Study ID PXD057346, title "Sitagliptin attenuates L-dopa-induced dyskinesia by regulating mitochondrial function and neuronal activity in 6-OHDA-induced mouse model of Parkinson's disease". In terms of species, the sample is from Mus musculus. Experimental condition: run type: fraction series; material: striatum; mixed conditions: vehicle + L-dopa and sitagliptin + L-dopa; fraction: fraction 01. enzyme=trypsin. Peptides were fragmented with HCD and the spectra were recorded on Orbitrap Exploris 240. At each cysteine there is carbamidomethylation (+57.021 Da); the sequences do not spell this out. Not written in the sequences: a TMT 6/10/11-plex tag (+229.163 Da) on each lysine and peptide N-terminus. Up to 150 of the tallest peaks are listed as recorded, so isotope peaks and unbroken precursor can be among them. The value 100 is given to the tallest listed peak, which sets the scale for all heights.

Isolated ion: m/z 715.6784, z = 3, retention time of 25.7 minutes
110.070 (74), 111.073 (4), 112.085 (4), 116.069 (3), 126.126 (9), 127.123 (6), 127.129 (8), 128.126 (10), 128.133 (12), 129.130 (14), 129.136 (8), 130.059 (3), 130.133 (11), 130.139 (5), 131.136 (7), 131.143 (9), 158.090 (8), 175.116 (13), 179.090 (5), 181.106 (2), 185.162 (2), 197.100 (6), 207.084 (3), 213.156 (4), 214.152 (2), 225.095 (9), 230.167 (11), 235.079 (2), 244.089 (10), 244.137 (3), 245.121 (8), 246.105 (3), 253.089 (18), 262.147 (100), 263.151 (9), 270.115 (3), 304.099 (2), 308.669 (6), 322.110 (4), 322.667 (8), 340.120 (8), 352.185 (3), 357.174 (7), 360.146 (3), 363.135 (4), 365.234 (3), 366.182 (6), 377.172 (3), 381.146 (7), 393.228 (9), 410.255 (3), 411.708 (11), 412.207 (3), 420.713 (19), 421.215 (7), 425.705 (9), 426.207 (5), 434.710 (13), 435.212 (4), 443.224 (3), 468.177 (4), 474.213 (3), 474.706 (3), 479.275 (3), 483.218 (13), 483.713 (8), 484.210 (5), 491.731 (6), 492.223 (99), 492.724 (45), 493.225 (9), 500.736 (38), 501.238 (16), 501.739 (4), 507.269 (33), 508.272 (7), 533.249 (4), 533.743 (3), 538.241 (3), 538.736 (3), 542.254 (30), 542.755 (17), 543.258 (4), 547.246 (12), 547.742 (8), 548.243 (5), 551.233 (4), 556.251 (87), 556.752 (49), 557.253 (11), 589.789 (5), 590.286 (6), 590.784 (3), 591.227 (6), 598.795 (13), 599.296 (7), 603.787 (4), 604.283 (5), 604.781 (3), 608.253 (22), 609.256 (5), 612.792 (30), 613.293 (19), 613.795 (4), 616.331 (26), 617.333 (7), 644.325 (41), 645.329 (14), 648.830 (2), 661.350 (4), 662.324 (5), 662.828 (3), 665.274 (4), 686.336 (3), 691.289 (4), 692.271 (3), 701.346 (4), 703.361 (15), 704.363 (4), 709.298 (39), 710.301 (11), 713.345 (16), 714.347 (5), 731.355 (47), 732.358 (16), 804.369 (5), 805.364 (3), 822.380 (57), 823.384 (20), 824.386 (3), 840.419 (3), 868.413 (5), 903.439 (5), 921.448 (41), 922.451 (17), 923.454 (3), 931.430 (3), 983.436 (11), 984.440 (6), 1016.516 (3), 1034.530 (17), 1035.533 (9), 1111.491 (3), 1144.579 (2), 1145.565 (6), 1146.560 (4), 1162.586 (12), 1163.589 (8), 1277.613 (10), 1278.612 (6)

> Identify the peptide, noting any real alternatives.
YNHSHDQLVLTGSSDSR 0.99

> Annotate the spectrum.
262.147 → y_2
492.223 → b_6^2+
556.251 → b_7^2+
110.070 → immonium H
822.380 → y_8
556.752 → b_7^2+ isotope
731.355 → b_4
492.724 → b_6^2+ isotope
644.325 → b_3
921.448 → y_9
709.298 → y_7
507.269 → b_2
612.792 → b_8^2+
616.331 → a_3
608.253 → y_6
823.384 → y_8 isotope
613.293 → b_8^2+ isotope
253.089 → HD internal
1034.530 → y_10
922.451 → y_9 isotope
732.358 → b_4 isotope
713.345 → b_4-H2O
501.238 → y_14^3+
703.361 → a_4
129.130 → reporter
645.329 → b_3 isotope
434.710 → b_5^2+
483.218 → b_6-H2O^2+
175.116 → y_1
128.133 → reporter
547.246 → b_7-H2O^2+
1162.586 → y_11
983.436 → b_6
710.301 → y_7 isotope
230.167 → intact tag
557.253 → b_7^2+ 2nd isotope
130.133 → reporter
128.126 → reporter
244.089 → DQ internal
1277.613 → y_12
493.225 → b_6^2+ 2nd isotope
1035.533 → y_10 isotope
263.151 → y_2 isotope
393.228 → b_1
425.705 → b_5-H2O^2+
131.143 → reporter
225.095 → HS internal
126.126 → reporter
129.136 → reporter
340.120 → SHD internal
245.121 → y_2-NH3
483.713 → b_6-NH3^2+
1163.589 → y_11 isotope
127.129 → reporter
158.090 → y_1-NH3
547.742 → b_7-H2O^2+ isotope
322.667 → b_3^2+
617.333 → a_3 isotope
131.136 → reporter
381.146 → HDQ internal
508.272 → b_2 isotope
357.174 → b_4-H2O^2+
366.182 → b_4^2+
127.123 → reporter
1145.565 → y_11-NH3
591.227 → y_6-NH3
197.100 → HS-CO internal
1278.612 → y_12 isotope
984.440 → b_6 isotope
426.207 → b_5-H2O^2+ isotope
662.324 → b_9^2+
130.139 → reporter
804.369 → y_8-H2O
609.256 → y_6 isotope
903.439 → y_9-H2O
714.347 → b_4-H2O isotope
604.283 → b_8-NH3^2+
548.243 → b_7-H2O^2+ 2nd isotope
868.413 → b_5
322.110 → SHD-H2O internal
112.085 → immonium R-NH3
435.212 → b_5^2+ isotope
691.289 → y_7-H2O
704.363 → a_4 isotope
613.795 → b_8^2+ 2nd isotope
213.156 → LV internal
1146.560 → y_11-NH3 isotope
111.073 → immonium H isotope
468.177 → SHDQ internal
551.233 → y_5
603.787 → b_8-H2O^2+
692.271 → y_7-NH3
824.386 → y_8 2nd isotope
360.146 → y_3-NH3
479.275 → a_2
365.234 → a_1
604.781 → b_8-NH3^2+ isotope
377.172 → y_3
1111.491 → b_7
840.419 → a_5
246.105 → TGS internal
662.828 → b_9^2+ isotope
207.084 → HS-H2O internal
1016.516 → y_10-H2O
923.454 → y_9 2nd isotope
244.137 → y_2-H2O
1144.579 → y_11-H2O
185.162 → LV-CO internal